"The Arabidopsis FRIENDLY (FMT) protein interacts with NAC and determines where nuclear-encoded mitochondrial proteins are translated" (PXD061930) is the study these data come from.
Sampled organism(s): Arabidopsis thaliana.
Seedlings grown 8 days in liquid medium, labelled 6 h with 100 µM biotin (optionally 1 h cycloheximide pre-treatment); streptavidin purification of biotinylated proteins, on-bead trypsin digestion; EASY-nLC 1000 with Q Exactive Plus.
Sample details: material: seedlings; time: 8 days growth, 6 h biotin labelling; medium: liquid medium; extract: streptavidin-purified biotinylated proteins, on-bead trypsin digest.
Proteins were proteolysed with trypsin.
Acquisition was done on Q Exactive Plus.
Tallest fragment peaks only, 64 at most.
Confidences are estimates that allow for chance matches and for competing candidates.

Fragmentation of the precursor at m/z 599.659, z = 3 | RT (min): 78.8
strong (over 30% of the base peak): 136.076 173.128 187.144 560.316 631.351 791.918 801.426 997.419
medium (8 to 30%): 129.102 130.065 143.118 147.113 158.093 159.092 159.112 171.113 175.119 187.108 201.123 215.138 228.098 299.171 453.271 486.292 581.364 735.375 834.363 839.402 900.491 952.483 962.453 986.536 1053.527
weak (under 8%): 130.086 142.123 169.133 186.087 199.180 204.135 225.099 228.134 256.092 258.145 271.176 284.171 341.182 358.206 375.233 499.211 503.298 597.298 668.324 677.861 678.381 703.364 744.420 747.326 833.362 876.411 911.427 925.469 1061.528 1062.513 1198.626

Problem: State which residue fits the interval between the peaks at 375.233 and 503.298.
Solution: gap=128.065; residue=glutamine (Q); residue mass=128.059

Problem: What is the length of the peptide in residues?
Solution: Number of residues: 18.

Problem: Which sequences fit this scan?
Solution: TILDRPDGGAGLAGQTVR
P(correct): 99%
Other possibilities: none

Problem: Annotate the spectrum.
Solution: {"internal GL-CO": 143.118, "y1-NH3+": 158.093, "internal GL": 171.113, "internal TV-CO": 173.128, "y1+": 175.119, "internal GQ": 186.087, "a2+": 187.144, "internal TV": 201.123, "b2+": 215.138, "internal GAGL": 299.171, "y3-NH3+": 358.206, "y3+": 375.233, "y4+": 503.298, "y5+": 560.316, "y6+": 631.351, "y14++": 677.861, "b6-H2O+": 678.381, "b15-NH3++": 703.364, "y15++": 735.375, "y16++": 791.918, "b9+": 925.469, "y11+": 986.536, "b11+": 1053.527, "y13+": 1198.626}

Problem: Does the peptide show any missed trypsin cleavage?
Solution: No, none.